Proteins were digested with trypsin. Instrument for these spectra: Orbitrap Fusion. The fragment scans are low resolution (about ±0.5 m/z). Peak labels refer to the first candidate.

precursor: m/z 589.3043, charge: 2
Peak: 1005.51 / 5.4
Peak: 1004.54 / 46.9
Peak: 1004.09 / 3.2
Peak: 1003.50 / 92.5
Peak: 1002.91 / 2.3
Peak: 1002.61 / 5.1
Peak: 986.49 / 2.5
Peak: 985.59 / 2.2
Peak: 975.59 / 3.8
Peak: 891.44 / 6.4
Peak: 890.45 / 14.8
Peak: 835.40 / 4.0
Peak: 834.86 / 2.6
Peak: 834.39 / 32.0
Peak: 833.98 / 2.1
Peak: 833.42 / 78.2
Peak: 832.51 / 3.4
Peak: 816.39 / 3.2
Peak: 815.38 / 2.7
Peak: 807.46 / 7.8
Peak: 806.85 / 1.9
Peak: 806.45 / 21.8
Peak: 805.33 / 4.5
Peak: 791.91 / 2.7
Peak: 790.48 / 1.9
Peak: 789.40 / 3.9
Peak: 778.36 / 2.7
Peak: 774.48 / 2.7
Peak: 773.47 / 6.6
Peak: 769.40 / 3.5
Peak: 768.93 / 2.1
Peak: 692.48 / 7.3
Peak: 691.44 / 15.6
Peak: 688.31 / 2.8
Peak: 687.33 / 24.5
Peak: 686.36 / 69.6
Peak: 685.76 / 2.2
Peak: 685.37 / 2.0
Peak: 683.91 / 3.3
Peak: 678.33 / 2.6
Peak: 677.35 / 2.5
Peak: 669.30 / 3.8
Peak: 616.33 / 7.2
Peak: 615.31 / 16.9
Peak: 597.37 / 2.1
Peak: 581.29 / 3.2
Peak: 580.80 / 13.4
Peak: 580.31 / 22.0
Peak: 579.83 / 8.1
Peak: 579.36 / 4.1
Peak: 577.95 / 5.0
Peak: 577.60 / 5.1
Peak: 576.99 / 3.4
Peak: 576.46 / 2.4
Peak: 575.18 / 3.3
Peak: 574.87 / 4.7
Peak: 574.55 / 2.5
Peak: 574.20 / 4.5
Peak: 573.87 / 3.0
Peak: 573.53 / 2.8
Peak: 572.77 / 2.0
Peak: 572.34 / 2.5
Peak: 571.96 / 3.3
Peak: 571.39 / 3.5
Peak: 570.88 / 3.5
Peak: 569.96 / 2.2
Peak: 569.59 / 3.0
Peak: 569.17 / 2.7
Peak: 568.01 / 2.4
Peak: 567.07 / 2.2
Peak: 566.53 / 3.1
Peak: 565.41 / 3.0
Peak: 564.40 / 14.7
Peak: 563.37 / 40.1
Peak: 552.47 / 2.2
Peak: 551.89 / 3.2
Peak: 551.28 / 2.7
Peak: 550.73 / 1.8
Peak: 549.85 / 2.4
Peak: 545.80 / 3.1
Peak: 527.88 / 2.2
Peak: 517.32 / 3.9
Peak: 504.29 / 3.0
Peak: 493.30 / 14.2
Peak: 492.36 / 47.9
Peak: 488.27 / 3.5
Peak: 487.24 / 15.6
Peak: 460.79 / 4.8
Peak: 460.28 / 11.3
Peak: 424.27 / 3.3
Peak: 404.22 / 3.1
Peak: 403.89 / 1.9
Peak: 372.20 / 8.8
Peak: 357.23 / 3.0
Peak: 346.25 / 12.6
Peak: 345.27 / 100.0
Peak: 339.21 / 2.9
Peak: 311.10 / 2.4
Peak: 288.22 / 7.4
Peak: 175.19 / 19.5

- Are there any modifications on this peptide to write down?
  Yes. On the peptide: cyclisation to pyroglutamate on the N-terminus.

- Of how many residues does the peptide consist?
  Its length is 10 residues.

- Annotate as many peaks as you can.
  175.19: y1 +R
288.22: y2 +I
345.27: y3 +G
492.36: y4 +F
563.37: y5 +A
691.44: y6 +Q
806.45: y7 +D
460.28: y8^2 +L
372.20: b3 +[-17.0265]-QFL
487.24: b4 +D
615.31: b5 +Q
686.36: b6 +A
833.42: b7 +F
890.45: b8 +G
1003.50: b9 +I
789.40: y7-NH3
597.37: b5-H2O
669.30: b6-NH3
815.38: b7-H2O
816.39: b7-NH3
985.59: b9-H2O
986.49: b9-NH3
580.31: parent-H2O^2
488.27: b4+i
493.30: y4+i
564.40: y5+i
616.33: b5+i
687.33: b6+i
692.48: y6+i
790.48: y7-NH3+i
891.44: b8+i

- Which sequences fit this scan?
  [-17.0265]-QFLDQAFGIR, 99%